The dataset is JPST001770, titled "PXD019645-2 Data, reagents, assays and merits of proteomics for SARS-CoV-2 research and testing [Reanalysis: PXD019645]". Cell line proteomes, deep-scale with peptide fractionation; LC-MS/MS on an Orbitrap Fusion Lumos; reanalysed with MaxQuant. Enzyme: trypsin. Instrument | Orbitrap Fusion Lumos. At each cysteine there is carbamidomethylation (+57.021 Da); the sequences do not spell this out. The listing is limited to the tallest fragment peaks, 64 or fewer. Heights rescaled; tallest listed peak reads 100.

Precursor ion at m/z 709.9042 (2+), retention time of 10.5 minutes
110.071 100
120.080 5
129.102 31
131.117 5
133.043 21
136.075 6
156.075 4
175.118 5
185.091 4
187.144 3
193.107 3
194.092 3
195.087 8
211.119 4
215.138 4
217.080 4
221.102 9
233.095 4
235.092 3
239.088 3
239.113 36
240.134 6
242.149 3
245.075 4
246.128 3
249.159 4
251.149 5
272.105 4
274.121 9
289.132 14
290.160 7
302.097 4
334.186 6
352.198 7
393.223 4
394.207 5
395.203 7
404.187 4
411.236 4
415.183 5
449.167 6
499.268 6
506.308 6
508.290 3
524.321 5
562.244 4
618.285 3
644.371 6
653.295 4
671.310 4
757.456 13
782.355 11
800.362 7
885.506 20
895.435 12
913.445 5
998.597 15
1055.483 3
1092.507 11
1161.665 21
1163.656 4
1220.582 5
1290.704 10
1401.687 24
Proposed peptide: KEYIQLVEQLR (99%)
Modifications: none | Formula: C64H107N17O19 | Backbone bonds with an ion: 7 of 10 | Residues whose order the peaks leave open: V7-L10
Assignments: y1 175.118, y5 644.371, y6 757.456, y7 885.506, y8 998.597, y9 1161.665, y10 1290.704, b2-H2O 240.134, Y immonium 136.075